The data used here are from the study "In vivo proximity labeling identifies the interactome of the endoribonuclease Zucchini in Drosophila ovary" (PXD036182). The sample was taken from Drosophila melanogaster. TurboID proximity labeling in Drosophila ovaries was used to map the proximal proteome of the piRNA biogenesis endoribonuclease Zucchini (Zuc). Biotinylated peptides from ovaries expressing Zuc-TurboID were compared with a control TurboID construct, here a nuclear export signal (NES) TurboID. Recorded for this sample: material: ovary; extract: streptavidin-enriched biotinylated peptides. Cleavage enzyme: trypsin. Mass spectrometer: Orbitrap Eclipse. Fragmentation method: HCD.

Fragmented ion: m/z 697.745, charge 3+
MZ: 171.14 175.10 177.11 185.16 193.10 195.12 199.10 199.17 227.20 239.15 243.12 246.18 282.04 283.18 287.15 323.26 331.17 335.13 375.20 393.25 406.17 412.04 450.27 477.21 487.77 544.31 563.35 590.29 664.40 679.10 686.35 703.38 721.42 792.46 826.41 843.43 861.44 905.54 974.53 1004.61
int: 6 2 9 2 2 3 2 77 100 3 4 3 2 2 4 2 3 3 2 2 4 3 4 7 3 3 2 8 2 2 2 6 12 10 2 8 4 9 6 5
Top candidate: [+57.0215]-YNAALITGILVLAGTIGFVK, more likely than not, 75%
Identified fragments: a1+ (193.10), y2+ (246.18), b2+ (335.13), y3+ (393.25), b3+ (406.17), y4+ (450.27), b4+ (477.21), y5+ (563.35), b5+ (590.29), y6+ (664.40), b6-NH3+ (686.35), b6+ (703.38), y7+ (721.42), y8+ (792.46), b8-H2O+ (843.43), b8+ (861.44), y9+ (905.54), b9+ (974.53), y10+ (1004.61)